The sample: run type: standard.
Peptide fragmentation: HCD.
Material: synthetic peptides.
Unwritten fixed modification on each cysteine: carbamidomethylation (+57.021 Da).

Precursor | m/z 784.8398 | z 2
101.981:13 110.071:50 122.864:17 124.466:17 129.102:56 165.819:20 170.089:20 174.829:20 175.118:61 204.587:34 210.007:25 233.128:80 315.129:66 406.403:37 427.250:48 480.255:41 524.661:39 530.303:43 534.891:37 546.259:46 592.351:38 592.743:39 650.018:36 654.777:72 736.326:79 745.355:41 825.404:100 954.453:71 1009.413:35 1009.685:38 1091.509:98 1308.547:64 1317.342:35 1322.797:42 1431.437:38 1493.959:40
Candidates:
1. PYGCHECGKTFGR (prob. 99%)
Modifications: only the fixed ones; Elemental formula: C66H97N21O20S2; Precursor error: -0.6 ppm; Backbone bonds with an ion: 7 of 12
Marked peaks: 110.071 -> H immonium, 175.118 -> y_1, 233.128 -> a_2, 480.255 -> y_4, 546.259 -> y_9^2, 654.777 -> y_11^2, 736.326 -> y_12^2, 825.404 -> y_7, 954.453 -> y_8, 1091.509 -> y_9, 1308.547 -> y_11